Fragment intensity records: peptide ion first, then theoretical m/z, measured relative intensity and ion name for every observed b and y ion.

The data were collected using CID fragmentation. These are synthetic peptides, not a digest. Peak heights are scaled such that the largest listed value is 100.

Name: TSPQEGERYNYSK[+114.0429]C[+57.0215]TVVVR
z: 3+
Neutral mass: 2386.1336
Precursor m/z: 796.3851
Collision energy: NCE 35
Mass      int       assignment
=============================
373.2558  14        y_3
488.2738  14        y_7++
573.3719  29        y_5
613.3215  29        y_9++
733.4025  43        y_6
827.8764  14        b_13++
829.9252  29        y_12++
922.9572  57        y_14++
975.5404  14        y_7
987.4785  71        y_15++
1007.9498 14        b_16++
1051.5078 29        y_16++
1062.5724 14        y_8
1100.0342 100       y_17++
1107.0182 29        b_18++

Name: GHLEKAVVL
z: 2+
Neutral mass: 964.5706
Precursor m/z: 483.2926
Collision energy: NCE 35
Mass      int       assignment
=============================
195.0876  18        b_2
219.1108  8         b_4++
231.1703  10        y_2
308.1717  10        b_3
368.2110  10        b_7++
386.2524  6         y_7++
401.2758  1         y_4
417.7452  100       b_8++
437.2143  5         b_4
454.7818  2         y_8++
529.3708  2         y_5
565.3093  2         b_5
636.3464  4         b_6
658.4134  13        y_6
735.4148  24        b_7
771.4974  24        y_7
834.4832  13        b_8

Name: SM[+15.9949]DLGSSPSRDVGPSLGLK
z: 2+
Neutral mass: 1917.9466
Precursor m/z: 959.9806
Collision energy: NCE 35
Mass      int       assignment
=============================
614.3872  6         y_6
671.4086  17        y_7
770.4771  33        y_8
785.4334  100       y_16++
916.4645  6         y_18++
1149.4841 22        b_11
1225.6899 11        y_12
1248.5525 11        b_12
1305.5740 11        b_13
1602.7428 6         b_16

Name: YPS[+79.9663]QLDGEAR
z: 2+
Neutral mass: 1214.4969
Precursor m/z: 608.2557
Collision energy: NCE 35
Mass      int       assignment
=============================
175.1190  3         y_1
246.1561  50        y_2
261.1234  36        b_2
274.1272  2         y_5++
330.6692  4         y_6++
375.1987  10        y_3
394.6985  3         y_7++
428.1217  61        b_3
432.2201  75        y_4
478.1977  57        y_8++
526.7241  100       y_9++
547.2471  74        y_5
556.1803  16        b_4
660.3311  49        y_6
669.2643  13        b_5
784.2913  39        b_6
788.3897  23        y_7
841.3128  8         b_7
955.3881  21        y_8
970.3553  62        b_8
1041.3925 7         b_9
1052.4408 2         y_9

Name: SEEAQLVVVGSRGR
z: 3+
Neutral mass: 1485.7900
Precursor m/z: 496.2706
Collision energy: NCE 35
Mass      int       assignment
=============================
217.0819  18        b_2
346.1245  4         b_3
365.7196  3         y_7++
415.2538  7         y_8++
417.1616  2         b_4
471.7958  9         y_9++
535.8251  12        y_10++
571.3436  27        y_11++
635.8649  100       y_12++
700.3862  3         y_13++

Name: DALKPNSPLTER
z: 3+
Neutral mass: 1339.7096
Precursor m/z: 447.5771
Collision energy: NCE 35
Mass      int       assignment
=============================
187.0713  19        b_2
300.1554  5         b_3
304.1616  2         y_2
308.1767  49        y_5++
351.6927  4         y_6++
363.6927  7         b_7++
405.2092  19        y_3
412.2191  4         b_8++
428.2504  1         b_4
457.2405  2         y_8++
468.7611  3         b_9++
518.2933  9         y_4
519.2849  3         b_10++
521.2880  17        y_9++
577.8300  100       y_10++
613.3486  3         y_11++
615.3461  14        y_5
639.3461  3         b_6
726.3781  15        b_7
913.4738  1         y_8

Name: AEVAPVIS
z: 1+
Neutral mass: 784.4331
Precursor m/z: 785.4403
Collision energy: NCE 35
Mass      int       assignment
=============================
300.1554  1         b_3
371.1925  3         b_4
415.2551  48        y_4
468.2453  2         b_5
486.2922  10        y_5
567.3137  21        b_6
585.3607  5         y_6
680.3978  100       b_7

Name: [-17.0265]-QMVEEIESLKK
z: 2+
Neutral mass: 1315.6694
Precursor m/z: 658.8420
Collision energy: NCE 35
Mass      int       assignment
=============================
243.0798  6         b_2
275.2078  18        y_2
302.6869  6         y_5++
342.1482  41        b_3
359.2289  8         y_6++
388.2918  10        y_3
423.7502  5         y_7++
471.1908  31        b_4
475.3239  70        y_4
488.2715  23        y_8++
537.8057  51        y_9++
585.7892  5         b_10++
600.2334  59        b_5
603.3259  8         y_10++
604.3665  98        y_5
713.3174  49        b_6
717.4505  100       y_6
842.3600  15        b_7
846.4931  98        y_7
929.3921  7         b_8
975.5357  51        y_8
1042.4762 3         b_9
1074.6041 7         y_9
1170.5710 5         b_10

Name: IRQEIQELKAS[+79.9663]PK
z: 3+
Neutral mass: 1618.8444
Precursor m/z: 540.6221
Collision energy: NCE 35
Mass      int       assignment
=============================
199.6292  2         b_3++
241.6042  2         y_4++
244.1656  36        y_2
264.1505  3         b_4++
270.1924  3         b_2
305.6516  2         y_5++
320.6925  5         b_5++
362.1937  10        y_6++
384.7218  17        b_6++
398.2510  5         b_3
411.1639  5         y_3
426.7150  4         y_7++
449.2431  8         b_7++
482.2010  15        y_4
490.7443  2         y_8++
505.7851  8         b_8++
527.2936  23        b_4
547.2863  2         y_9++
569.8326  2         b_9++
605.3511  6         b_10++
610.2960  12        y_5
611.8076  4         y_10++
640.3777  100       b_5
675.8369  2         y_11++
688.8503  8         b_11++
723.3801  10        y_6
737.3767  3         b_12++
753.8875  1         y_12++
768.4363  10        b_6
852.4227  6         y_7
897.4789  17        b_7
1010.5629 10        b_8

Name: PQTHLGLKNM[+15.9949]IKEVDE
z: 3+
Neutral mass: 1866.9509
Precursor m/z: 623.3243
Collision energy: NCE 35
Mass      int       assignment
=============================
226.1186  12        b_2
263.0874  19        y_2
310.1503  2         y_5++
317.6690  3         b_6++
327.1663  6         b_3
362.1558  3         y_3
374.2110  3         b_7++
438.2585  9         b_8++
464.2252  9         b_4
491.1984  6         y_4
495.2800  8         b_9++
497.2315  12        y_8++
561.2790  25        y_9++
568.7977  39        b_10++
577.3093  20        b_5
617.8210  3         y_10++
634.3307  8         b_6
646.3317  27        y_11++
689.3872  17        b_12++
702.8738  28        y_12++
732.3774  25        y_6
747.4148  34        b_7
753.9085  20        b_13++
771.4033  47        y_13++
803.4427  59        b_14++
821.9271  100       y_14++
860.9562  89        b_15++
875.5098  11        b_8
879.4128  8         y_7
885.9564  8         y_15++
993.4557  12        y_8

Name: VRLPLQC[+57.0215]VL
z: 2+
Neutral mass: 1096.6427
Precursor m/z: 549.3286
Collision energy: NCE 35
Mass      int       assignment
=============================
231.1703  3         y_2
256.1768  6         b_2
354.2318  1         b_6++
369.2609  6         b_3
391.2010  10        y_3
434.2471  20        b_7++
483.7813  100       b_8++
519.2595  4         y_4
579.3977  6         b_5
707.4563  17        b_6
729.3964  6         y_6
842.4804  10        y_7
867.4869  11        b_7
966.5554  6         b_8

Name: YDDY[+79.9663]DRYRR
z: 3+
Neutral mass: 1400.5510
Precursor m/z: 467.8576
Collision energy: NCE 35
Mass      int       assignment
=============================
175.1190  2         y_1
279.0975  11        b_2
325.6959  17        y_4++
383.2094  2         y_5++
394.1245  3         b_3
504.7242  17        y_6++
562.2377  100       y_7++
614.2270  5         b_8++
619.7512  62        y_8++
637.1542  1         b_4
752.1811  2         b_5

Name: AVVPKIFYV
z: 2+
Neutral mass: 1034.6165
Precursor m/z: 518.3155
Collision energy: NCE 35
Mass      int       assignment
=============================
171.1128  15        b_2
270.1812  30        b_3
281.1496  8         y_2
383.7285  5         y_6++
428.2180  2         y_3
433.2627  61        y_7++
459.7760  16        b_8++
495.3289  2         b_5
608.4130  4         b_6
755.4814  11        b_7
766.4498  100       y_6
865.5182  24        y_7
918.5447  17        b_8

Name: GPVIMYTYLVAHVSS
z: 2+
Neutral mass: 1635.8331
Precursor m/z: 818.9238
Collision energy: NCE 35
Mass      int       assignment
=============================
429.2092  2         y_4
488.7585  3         y_9++
498.2745  3         b_5
500.2463  2         y_5
599.3148  7         y_6
635.8105  1         y_11++
661.3378  5         b_6
673.3523  15        b_12++
692.3525  2         y_12++
712.3988  6         y_7
722.8865  5         b_13++
741.8867  2         y_13++
762.3855  27        b_7
766.4025  32        b_14++
790.4131  100       y_14++
875.4622  2         y_8
925.4488  2         b_8
976.5098  3         y_9
1038.5328 5         b_9
1137.6013 3         b_10
1139.5731 4         y_10
1208.6384 3         b_11
1270.6136 3         y_11
1345.6973 3         b_12
1383.6978 2         y_12
1444.7657 3         b_13